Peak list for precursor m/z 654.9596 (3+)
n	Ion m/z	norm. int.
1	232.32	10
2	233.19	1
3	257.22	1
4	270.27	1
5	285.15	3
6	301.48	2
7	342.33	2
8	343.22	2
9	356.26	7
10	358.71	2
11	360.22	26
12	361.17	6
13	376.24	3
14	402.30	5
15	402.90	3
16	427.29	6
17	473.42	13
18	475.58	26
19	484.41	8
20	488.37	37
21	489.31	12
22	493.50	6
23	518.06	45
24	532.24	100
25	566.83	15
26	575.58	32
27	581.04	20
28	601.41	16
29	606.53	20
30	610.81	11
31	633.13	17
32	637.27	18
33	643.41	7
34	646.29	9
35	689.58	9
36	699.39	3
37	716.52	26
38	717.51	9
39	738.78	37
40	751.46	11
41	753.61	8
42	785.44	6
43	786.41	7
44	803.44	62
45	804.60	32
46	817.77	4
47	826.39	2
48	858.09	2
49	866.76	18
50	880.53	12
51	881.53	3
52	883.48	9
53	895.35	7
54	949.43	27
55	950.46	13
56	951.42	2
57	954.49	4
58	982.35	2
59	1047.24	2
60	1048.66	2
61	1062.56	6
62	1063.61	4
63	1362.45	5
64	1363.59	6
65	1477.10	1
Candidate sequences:
1. [TMT6plex]-ENDYES[Phospho]ISDLQQGR (0.98)
Modifications: a TMT 6/10/11-plex tag on the N-terminus and phosphorylation on S6
Molecular formula: C75[13C]4H125N21[15N]O34P
Species: Homo sapiens
Neutral mass: 1961.857 Da
Order not fixed by the main ion series: E1-N2, D3-Y4, S6-I7
Fragment annotation: 232.32 -> y2, 360.22 -> y3, 361.17 -> y3 iso1, 376.24 -> b4 2+, 402.30 -> y7 2+, 473.42 -> b2, 475.58 -> b6-H3PO4 2+, 488.37 -> y4, 489.31 -> y4 iso1, 493.50 -> y9-H3PO4 2+, 532.24 -> b7-H3PO4 2+, 575.58 -> b8-H3PO4 2+, 581.04 -> b7 2+, 601.41 -> y5, 633.13 -> b9-H3PO4 2+, 689.58 -> b10-H3PO4 2+, 699.39 -> y6-NH3, 716.52 -> y6, 717.51 -> y6 iso1, 738.78 -> b10 2+, 751.46 -> b4, 753.61 -> b11-H3PO4 2+, 785.44 -> y7-H2O, 786.41 -> y7-NH3, 817.77 -> b12-H3PO4 2+, 866.76 -> b12 2+, 880.53 -> b5, 881.53 -> b5 iso1, 895.35 -> b13 2+, 949.43 -> b6-H3PO4, 950.46 -> b6-H3PO4 iso1, 1062.56 -> b7-H3PO4, 1063.61 -> b7-H3PO4 iso1, 1362.45 -> b9

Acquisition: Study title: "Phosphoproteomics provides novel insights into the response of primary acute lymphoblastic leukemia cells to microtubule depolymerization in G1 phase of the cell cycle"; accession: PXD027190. The biological material was derived from Homo sapiens. Sample conditions: strain: ALL-5 primary acute lymphoblastic leukemia cells; material: cells (G1 phase, elutriated); health: acute lymphoblastic leukemia; medium: Iscove's Modified Dulbecco's Medium with supplements; extract: phosphopeptide enriched (TiO2 and Fe-NTA). The proteins had been digested by trypsin. Instrument: Orbitrap Fusion Lumos. Fragments were measured at unit resolution, so match them within 0.5 m/z.